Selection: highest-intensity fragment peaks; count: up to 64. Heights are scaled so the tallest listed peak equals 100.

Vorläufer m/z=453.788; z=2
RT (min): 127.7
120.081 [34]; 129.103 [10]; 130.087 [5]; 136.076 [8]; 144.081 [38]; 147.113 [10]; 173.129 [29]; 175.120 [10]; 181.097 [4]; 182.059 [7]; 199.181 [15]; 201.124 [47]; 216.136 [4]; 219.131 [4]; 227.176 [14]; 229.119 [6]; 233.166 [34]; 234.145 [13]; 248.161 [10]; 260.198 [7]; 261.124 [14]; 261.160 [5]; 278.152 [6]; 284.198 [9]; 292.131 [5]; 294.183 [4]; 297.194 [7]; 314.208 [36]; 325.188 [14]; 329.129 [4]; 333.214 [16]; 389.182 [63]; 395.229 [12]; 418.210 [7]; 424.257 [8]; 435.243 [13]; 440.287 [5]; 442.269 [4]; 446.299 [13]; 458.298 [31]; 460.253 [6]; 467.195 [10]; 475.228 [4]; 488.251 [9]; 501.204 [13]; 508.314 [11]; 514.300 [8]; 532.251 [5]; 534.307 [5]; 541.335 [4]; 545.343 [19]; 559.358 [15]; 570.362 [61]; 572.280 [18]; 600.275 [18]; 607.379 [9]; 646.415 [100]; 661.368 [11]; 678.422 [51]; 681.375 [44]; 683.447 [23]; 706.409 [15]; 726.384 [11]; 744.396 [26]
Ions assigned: 147.113 (y1 +K), 234.145 (y2 +S), 333.214 (y3 +V), 446.299 (y4 +L), 646.415 (y6 +SL), 261.160 (b2 +FI), 129.103 (y1-H2O), 130.087 (y1-NH3), 216.136 (y2-H2O), 233.166 (a2), 314.208 (int(ISL)), 120.081 (imm F)
Proposed peptides:
1. FISLLVSK [0.98]
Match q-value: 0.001; From protein: Putative transmembrane protein (BN1205_007110, A0A125YPD7); Residues: 411-418; Protein's organism: Toxoplasma gondii; Precursor neutral mass: 905.561 Da; Order not fixed by the main ion series: F1-I2, S3-L4

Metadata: Species in the dataset: Homo sapiens and Toxoplasma gondii RH. Conditions of this sample: strain: RH AP2XII-1 mAID / AP2XI-2 mAID; material: infected human foreskin fibroblast cells; genotype: AP2XII-1 and AP2XI-2 conditional double knockdown (auxin-inducible degron); treatment: indole-3-acetic acid (AP2 depletion); time: 48 h; medium: DMEM with 10% fetal bovine serum. Enzymatic digestion was performed using trypsin. Mass spectrometer used: Q Exactive HF.